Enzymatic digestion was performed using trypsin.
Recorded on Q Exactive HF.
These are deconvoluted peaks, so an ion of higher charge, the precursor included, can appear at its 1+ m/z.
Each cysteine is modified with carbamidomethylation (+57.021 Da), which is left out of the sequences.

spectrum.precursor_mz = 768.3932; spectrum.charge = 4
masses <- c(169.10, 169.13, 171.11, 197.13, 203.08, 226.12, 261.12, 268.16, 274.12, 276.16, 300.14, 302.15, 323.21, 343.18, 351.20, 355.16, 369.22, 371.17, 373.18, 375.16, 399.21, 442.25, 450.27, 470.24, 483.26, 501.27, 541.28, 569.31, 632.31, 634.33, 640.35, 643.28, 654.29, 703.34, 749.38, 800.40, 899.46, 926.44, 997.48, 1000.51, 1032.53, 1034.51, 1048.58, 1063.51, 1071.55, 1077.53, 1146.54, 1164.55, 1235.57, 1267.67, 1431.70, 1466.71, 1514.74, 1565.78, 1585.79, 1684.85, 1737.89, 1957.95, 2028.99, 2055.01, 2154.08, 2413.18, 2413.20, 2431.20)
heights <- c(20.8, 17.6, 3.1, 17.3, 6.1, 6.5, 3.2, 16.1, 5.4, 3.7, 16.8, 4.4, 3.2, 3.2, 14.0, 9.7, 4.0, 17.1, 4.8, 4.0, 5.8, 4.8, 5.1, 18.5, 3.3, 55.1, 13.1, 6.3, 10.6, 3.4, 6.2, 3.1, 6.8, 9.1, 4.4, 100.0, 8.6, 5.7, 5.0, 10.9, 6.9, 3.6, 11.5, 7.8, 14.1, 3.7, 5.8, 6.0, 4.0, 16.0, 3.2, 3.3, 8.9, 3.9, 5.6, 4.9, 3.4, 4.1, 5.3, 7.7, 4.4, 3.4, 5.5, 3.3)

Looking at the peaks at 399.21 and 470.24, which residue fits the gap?
A residue mass of 71.04, that of alanine (A), matches the observed gap of 71.03.

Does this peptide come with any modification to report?
No modifications to list.

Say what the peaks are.
276.16 [y2]; 501.27 [y4]; 632.31 [y5]; 703.34 [y6]; 800.40 [y7]; 899.46 [y8]; 1000.51 [y9]; 1071.55 [y10]; 1267.67 [y12]; 2431.20 [y23]; 197.13 [b2]; 268.16 [b3]; 399.21 [b4]; 470.24 [b5]; 569.31 [b6]; 640.35 [b7]; 1466.71 [b15]; 1565.78 [b16]; 634.33 [b19 3+]; 483.26 [y4-H2O]; 2028.99 [y19-H2O]; 2413.20 [y23-H2O]; 1684.85 [b17-H2O]; 2154.08 [b22-H2O]; 169.13 [a2]; 169.10 [int. PA]; 171.11 [int. AV]; 203.08 [int. AM]; 226.12 [int. PQ]; 274.12 [int. AMA]; 300.14 [int. PAM]; 302.15 [int. MAV]; 355.16 [int. PQE]; 371.17 [int. PAMA]; 541.28 [int. PAMAVA]; 654.29 [int. PAMPQE]

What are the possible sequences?
1) VPAMAVAPTSVHSSMVHTPVATVPAMPQEK - high, 99%

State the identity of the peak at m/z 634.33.
Ion b19 3+ is the peak at m/z 634.33: the first 19 residues (VPAMAVAPTSVHSSMVHTP), charge 3+.

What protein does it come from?
Ribosome-binding protein 1 (Rrbp1, A0A9J7G634), residues 102 to 131 (other genes whose proteins hold it: 2).